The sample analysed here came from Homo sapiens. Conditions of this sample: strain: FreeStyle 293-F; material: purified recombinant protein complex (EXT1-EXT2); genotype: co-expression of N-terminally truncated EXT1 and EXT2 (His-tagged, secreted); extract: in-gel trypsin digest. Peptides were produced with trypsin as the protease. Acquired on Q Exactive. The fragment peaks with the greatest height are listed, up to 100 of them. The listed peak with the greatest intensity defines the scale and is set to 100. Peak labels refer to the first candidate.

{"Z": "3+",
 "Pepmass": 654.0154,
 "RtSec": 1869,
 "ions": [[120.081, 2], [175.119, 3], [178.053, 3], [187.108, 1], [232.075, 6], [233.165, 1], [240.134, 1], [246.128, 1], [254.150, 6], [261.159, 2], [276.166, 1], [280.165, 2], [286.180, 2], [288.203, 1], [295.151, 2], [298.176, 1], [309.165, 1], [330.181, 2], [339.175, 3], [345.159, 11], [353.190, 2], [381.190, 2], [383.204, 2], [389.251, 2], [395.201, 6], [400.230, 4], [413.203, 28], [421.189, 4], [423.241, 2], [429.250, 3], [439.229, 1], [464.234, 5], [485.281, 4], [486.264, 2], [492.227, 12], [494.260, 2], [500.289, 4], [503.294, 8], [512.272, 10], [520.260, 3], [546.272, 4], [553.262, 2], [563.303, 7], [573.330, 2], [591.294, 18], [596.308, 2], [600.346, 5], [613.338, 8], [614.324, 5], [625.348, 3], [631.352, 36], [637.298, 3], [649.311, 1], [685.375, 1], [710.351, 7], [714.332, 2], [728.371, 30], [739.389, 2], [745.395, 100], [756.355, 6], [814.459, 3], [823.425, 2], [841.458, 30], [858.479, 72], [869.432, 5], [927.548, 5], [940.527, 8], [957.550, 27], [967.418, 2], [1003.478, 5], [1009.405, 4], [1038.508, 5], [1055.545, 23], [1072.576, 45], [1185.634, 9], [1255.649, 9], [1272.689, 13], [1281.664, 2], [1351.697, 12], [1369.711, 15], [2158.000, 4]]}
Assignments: 745.395 is y6, 858.479 is y7, 1072.576 is y9, 631.352 is y5, 728.371 is y6-17, 841.458 is y7-17, 413.203 is internal-PSID, 957.550 is y8, 1055.545 is y9-17, 591.294 is b5, 1272.689 is y11, 492.227 is b4, 345.159 is b3, 512.272 is internal-PSIDV, 940.527 is y8-17, 613.338 is y5-18, 503.294 is y4, 563.303 is a5, 232.075 is b2, 614.324 is y5-17, 464.234 is a4, 421.189 is internal-C(+57.02)LF, 485.281 is y4-18, 520.260 is internal-C(+57.02)LFV, 175.119 is y1, 280.165 is internal-PSI-18, 261.159 is internal-LF, 389.251 is y3, 120.081 is imm. F, 486.264 is y4-17, 685.375 is y12(2+), 233.165 is internal-LF-28, 298.176 is internal-PSI, 288.203 is y2
Candidate sequences:
* AC(+57.02)LFVPSIDVLNQNTLR (confident)
Precursor error: -0.2 ppm
Intensity explained: 76%
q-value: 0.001